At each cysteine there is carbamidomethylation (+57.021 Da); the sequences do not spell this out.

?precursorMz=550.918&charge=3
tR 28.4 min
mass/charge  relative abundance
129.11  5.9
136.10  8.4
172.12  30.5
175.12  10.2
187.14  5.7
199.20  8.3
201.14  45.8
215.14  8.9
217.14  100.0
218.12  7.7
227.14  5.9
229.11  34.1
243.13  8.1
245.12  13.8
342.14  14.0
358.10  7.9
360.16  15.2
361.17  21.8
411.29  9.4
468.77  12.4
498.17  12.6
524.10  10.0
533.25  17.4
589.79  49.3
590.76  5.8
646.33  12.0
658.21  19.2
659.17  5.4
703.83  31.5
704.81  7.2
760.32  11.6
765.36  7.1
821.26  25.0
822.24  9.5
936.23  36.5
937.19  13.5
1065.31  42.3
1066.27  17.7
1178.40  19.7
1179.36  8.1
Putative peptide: MLDILEDYCHWR
Probability correct: 99%
Chemical formula: C73H107N19O21S2
Calculated mass: 1649.7330 Da
Matched intensity: 76%
Bond coverage: 11 of 11
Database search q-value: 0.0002
Protein match: Chromatin-remodeling complex ATPase chain Iswi (Iswi, Q24368)
Species: Drosophila melanogaster
Precursor neutral mass: 1649.732 Da
Ion assignments:
* 217.14 = a2
* 589.79 = y8²⁺
* 1065.31 = y7
* 936.23 = y6
* 703.83 = y10²⁺
* 821.26 = y5
* 361.17 = y2
* 1178.40 = y8
* 658.21 = y4
* 1066.27 = y7 M+1
* 533.25 = y7²⁺
* 360.16 = b3
* 342.14 = b3-H2O
* 245.12 = b2
* 937.19 = y6 M+1
* 498.17 = y3
* 468.77 = y6²⁺
* 646.33 = y9²⁺
* 760.32 = y11²⁺
* 175.12 = y1
* 524.10 = y7-H2O²⁺
* 822.24 = y5 M+1
* 411.29 = y5²⁺
* 136.10 = Imm-Y
* 1179.36 = y8 M+1
* 358.10 = b6²⁺
* 227.14 = b2-H2O
* 659.17 = y4 M+1

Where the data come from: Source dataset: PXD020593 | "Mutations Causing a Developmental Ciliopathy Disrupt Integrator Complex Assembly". Species in the dataset: Drosophila melanogaster and Homo sapiens. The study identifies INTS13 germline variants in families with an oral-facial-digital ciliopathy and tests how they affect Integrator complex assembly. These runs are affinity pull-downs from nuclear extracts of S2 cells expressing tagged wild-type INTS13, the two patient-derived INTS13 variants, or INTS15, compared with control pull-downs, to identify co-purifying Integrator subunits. The protein sample was treated with trypsin for digestion. Mass spectrometer used: Orbitrap Fusion. Expect fragment mass errors of up to 0.5 m/z.